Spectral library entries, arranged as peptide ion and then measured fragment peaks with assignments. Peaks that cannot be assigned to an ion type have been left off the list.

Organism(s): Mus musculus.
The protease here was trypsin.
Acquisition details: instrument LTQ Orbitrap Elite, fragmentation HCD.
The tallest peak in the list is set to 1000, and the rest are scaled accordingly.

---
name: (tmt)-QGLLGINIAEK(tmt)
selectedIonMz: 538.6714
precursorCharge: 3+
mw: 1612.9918
mz: [143.1182, 171.1131, 200.1398, 228.1346, 230.1705, 285.1570, 330.2340, 358.2295, 376.2761, 415.2505, 487.3081, 500.3400, 505.3190, 528.3348, 558.3472, 576.3560, 613.4248, 641.4193, 670.4435, 689.4409, 698.4406, 783.5295, 786.4576, 803.4835, 811.5258, 897.5764, 925.5680]
I: [110, 51, 132, 75, 228, 30, 25, 88, 405, 197, 69, 162, 459, 524, 22, 710, 54, 330, 21, 86, 1000, 83, 24, 69, 197, 40, 329]
ann: ["internal GL-28", "internal GL", "internal IN-28", "internal IN", "tag ion", "internal GIN", "a1", "b1", "y1", "b2", "y2-18", "a3", "y2", "b3", "y3-18", "y3", "a4", "b4", "a5", "y4", "b5", "a6", "y5-17", "y5", "b6", "a7", "b7"]
Confidence: very high